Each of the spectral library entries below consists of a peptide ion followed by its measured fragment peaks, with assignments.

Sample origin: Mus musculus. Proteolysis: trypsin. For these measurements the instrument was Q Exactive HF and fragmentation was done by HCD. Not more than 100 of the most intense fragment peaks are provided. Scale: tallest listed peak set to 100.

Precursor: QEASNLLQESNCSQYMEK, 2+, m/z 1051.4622
101.072,8 (a1)
129.102,7 (y1-H2O)
130.086,7 (y1-NH3)
131.081,5
136.076,4 (imm. Y)
147.112,17 (y1)
195.077,3
202.082,9 (SN internal)
212.103,5
213.087,3
217.132,45
228.134,5 (NL internal)
230.114,16 (a2)
240.098,11 (b2-H2O)
240.136,3
241.082,8 (b2-NH3)
258.109,33 (b2)
258.144,11 (y2-H2O)
273.120,10 (ASN internal)
276.153,17 (y2)
284.125,6
295.111,5 (YM internal)
301.330,13
311.134,12 (b3-H2O)
312.118,28 (b3-NH3)
315.167,9 (SNL internal)
329.145,25 (b3)
341.219,4 (NLL internal)
358.207,5
371.154,4
381.139,10
386.203,8 (ASNL internal)
394.172,4
398.167,7 (b4-H2O)
399.152,9 (b4-NH3)
407.196,28 (y3)
412.182,3
416.178,4 (b4)
495.183,24
496.171,8
497.234,7
512.210,13 (b5-H2O)
513.192,31 (b5-NH3)
515.246,6
525.214,5
530.220,9 (b5)
543.226,5
560.249,3
570.258,38 (y4)
581.260,5
598.286,7
608.269,11
609.262,5
615.305,6 (a6)
625.292,14 (b6-H2O)
626.277,100 (b6-NH3)
643.303,11 (b6)
693.351,8
694.344,10
698.312,9 (y5)
711.374,3
721.352,4
738.377,10 (b7-H2O)
739.361,12 (b7-NH3)
756.384,8 (b7)
785.354,16 (y6)
828.334,4
845.350,5
863.372,3
866.427,7 (b8-H2O)
888.349,9 (y7)
923.312,5
995.469,6 (b9-H2O)
1002.404,13 (y8)
1025.427,6
1033.466,7
1033.940,7
1034.448,15
1034.921,3
1042.453,31 (precursor-H2O(2+))
1072.397,8 (y9-NH3)
1089.432,51 (y9)
1200.456,11 (y10-H2O)
1201.444,7 (y10-NH3)
1202.476,5
1218.476,50 (y10)
1311.501,4
1328.519,10 (y11-H2O)
1329.516,29 (y11-NH3)
1346.534,44 (y11)
1425.590,4
1442.569,5 (y12-NH3)
1459.241,4
1459.621,43 (y12)
1572.708,12 (y13)
1573.687,10
1574.712,3
1687.734,4
1773.747,7
1774.726,6
Posterior probability: 0.99

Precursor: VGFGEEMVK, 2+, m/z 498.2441
101.071,10
102.055,60 (imm. E)
104.053,5 (imm. M)
110.072,35
114.055,44
120.081,100 (imm. F)
129.066,7
129.102,86 (a2)
130.086,60 (y1-NH3)
136.076,63
147.076,9
147.113,70 (y1)
156.077,15
157.097,23 (b2)
157.109,6
159.077,12
171.076,5
173.092,7
173.129,7
177.102,12
183.150,6
187.072,6
187.144,25
189.069,6
197.128,12
199.180,28
201.088,7
201.124,9
204.134,15
205.097,7
213.087,6
215.139,21
216.641,8
216.681,15
218.166,10
218.188,12
227.176,8
237.134,6
243.098,40
243.133,8
246.181,13 (y2)
251.103,6
251.149,12
254.161,7
258.145,7
261.156,35
267.109,9
279.097,7
301.339,8
310.177,6
316.114,11 (GEE internal)
328.186,7
334.141,6 (FGE internal)
347.220,10
356.182,6
362.184,7
367.197,7
374.240,34
377.220,27 (y3)
380.194,19
394.176,6
432.732,34
441.738,9
443.229,5
447.155,9 (GEEM internal)
448.734,65
489.256,7
491.226,8
493.283,7
506.265,9 (y4)
506.344,6
511.299,39
515.366,9
523.370,13
530.273,9
536.302,10
546.223,7
578.333,11
579.349,7
587.293,25
595.356,79
604.304,7
622.326,20
635.307,7 (y5)
640.340,43
692.326,54 (y6)
693.310,10
693.448,12
722.361,26
750.356,21
753.424,37
768.375,8
769.373,8
780.369,7
804.472,17
839.396,23 (y7)
864.454,11
882.469,18
896.416,62 (y8)
907.482,6
Posterior probability: 0.90

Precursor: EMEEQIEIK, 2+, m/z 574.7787
101.071,14 (imm. Q)
102.055,43 (a1)
104.053,10 (imm. M)
110.072,33
120.081,17
127.086,17
129.066,7
129.102,66 (y1-H2O)
130.086,55 (y1-NH3)
136.076,34
147.113,100 (y1)
155.082,19
167.081,67
185.092,32
187.108,5
191.085,41
195.076,6
197.128,10
199.072,5
199.181,9
200.138,10
201.123,6
213.087,6
214.155,5
215.084,20
215.139,6
216.097,6
217.093,33
218.150,40
219.080,37
228.135,5
233.095,35 (a2)
240.098,5
241.082,18
242.150,6
242.186,6 (y2-H2O)
243.080,20 (b2-H2O)
243.134,8
244.166,5
256.129,5
258.109,9
258.146,7
259.092,13
260.196,37 (y2)
261.092,10 (b2)
265.119,7
301.323,11
331.234,9
341.146,12
341.217,11
351.178,6
353.185,6
357.214,8
369.141,18 (EEQ-H2O internal)
371.233,23 (y3-H2O)
372.122,14 (b3-H2O)
387.150,8 (EEQ internal)
389.241,25 (y3)
390.198,5
400.705,15
409.711,16
441.254,5
454.231,16
457.247,6
469.708,7
482.229,9
500.237,9 (EEQI internal)
502.326,22 (y4)
505.762,5
542.290,9
546.282,6
556.276,6
557.303,7
565.821,17
566.318,19
577.250,21
612.372,5 (y5-H2O)
613.359,14 (y5-NH3)
630.383,16 (y5)
670.311,6
689.366,7
713.420,49
741.411,8 (y6-H2O)
759.426,26 (y6)
790.421,10
801.385,8
818.415,68
828.455,9
829.448,6
852.444,6
870.472,10
888.469,32 (y7)
903.498,9
929.494,11
931.497,25
974.537,15
985.509,5
1002.538,27
1010.510,8
1020.560,6
Posterior probability: 0.99

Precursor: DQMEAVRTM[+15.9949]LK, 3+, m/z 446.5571
101.072,10 (imm. Q)
102.055,11 (imm. E)
104.053,32 (imm. M)
110.071,41
113.071,12
120.081,81
129.066,9
129.102,84 (y1-H2O)
130.086,57 (y1-NH3)
133.061,52
136.076,30
143.118,7
147.113,84 (y1)
149.045,16
156.077,13
159.113,26
161.075,7
167.056,11
169.134,12
173.128,46
181.061,9
185.165,27
187.108,9
189.070,8
191.082,7
201.123,32
204.135,9
209.056,12
217.005,8
217.043,17
218.163,13
218.186,17
219.150,18
225.098,23
226.083,11 (b2-H2O)
227.065,15 (b2-NH3)
233.096,10
244.093,26 (b2)
244.166,24
260.196,23 (y2)
261.091,11
275.172,10
278.153,9
294.187,7
300.164,24
301.320,13
310.177,8
313.181,10
328.129,9
342.019,19
343.017,8
343.182,8
359.028,42
360.028,100
361.026,42
382.228,9 (y6(2+))
385.749,9 (y7-CH4SO(2+))
415.204,7
417.748,26 (y7(2+))
430.089,7
441.262,16
442.908,11
450.269,17 (y8-CH4SO(2+))
456.242,16
473.261,14 (y8-H2O(2+))
482.266,32 (y8(2+))
490.218,7
491.761,7
493.781,18
515.787,29 (y9-CH4SO(2+))
520.773,39
537.776,7
546.793,9
547.788,48 (y9(2+))
555.281,14
555.803,16
564.289,26
571.305,14
575.302,15
603.300,18 (y10-NH3(2+))
603.813,10
612.355,16
614.339,7
619.293,8
619.832,11
620.831,16
625.351,7
628.333,8
645.356,12
663.378,11
663.859,16
707.367,8
770.488,7 (y7-CH4SO)
775.414,7
834.488,8 (y7)
868.384,13
885.465,7
903.482,17
979.411,7
981.459,10
Posterior probability: 0.99